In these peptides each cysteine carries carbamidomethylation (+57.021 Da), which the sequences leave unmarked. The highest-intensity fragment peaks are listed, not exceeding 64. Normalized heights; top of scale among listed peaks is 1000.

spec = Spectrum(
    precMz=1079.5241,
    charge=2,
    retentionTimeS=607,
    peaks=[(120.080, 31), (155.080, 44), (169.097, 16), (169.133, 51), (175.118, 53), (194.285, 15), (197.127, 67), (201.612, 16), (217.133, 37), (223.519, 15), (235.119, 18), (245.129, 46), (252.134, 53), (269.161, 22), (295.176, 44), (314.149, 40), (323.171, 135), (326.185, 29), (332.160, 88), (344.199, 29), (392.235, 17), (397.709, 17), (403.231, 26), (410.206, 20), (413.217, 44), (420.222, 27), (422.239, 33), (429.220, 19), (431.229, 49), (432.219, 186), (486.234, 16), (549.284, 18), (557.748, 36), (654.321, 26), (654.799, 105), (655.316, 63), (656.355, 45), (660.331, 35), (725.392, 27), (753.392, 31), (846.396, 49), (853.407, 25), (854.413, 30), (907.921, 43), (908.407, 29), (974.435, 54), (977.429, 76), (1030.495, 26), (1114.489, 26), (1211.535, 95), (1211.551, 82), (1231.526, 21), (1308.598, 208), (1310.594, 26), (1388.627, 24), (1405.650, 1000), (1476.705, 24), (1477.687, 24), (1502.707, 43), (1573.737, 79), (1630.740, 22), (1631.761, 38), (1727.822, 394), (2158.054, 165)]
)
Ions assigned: 175.118 is y1+, 432.219 is y3+, 660.331 is y5+, 846.396 is y7+, 977.429 is y8+, 1114.489 is y9+, 1211.551 is y10+, 1308.598 is y11+, 654.799 is y11++, 1405.650 is y12+, 1476.705 is y13+, 1573.737 is y14+, 1630.740 is y15+, 1727.822 is y16+, 907.921 is y17++, 197.127 is b2+, 344.199 is b3+, 431.229 is b4+, 753.392 is b8+, 1388.627 is y12-NH3+, 326.185 is b3-H2O+, 413.217 is b4-H2O+, 169.133 is a2+, 403.231 is a4+, 725.392 is a8+, 155.080 is PG internal, 169.097 is PA internal, 217.133 is PF-CO internal, 235.119 is PH internal, 245.129 is PF internal, 252.134 is PGP internal, 314.149 is PFS-H2O internal, 323.171 is PGPA internal, 332.160 is PFS internal, 420.222 is PGPAP internal, 486.234 is PFSPG internal, 120.080 is imm. F
Best match: VPFSPGPAPPPHMGELDQER
Reliability: secure, 99%
Chemical formula: C96H144N26O29S
Share of listed intensity explained: 77%
Cleavages seen: 15 of 19
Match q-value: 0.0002
Observed mass: 2157.034 Da
Order not fixed by the main ion series: V1-P2, G14-E15, L16-D17, Q18-E19

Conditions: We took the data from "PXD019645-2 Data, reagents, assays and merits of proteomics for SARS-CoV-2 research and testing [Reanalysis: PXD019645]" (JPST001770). Proteins were subjected to digestion with trypsin. MS used: Orbitrap Fusion Lumos.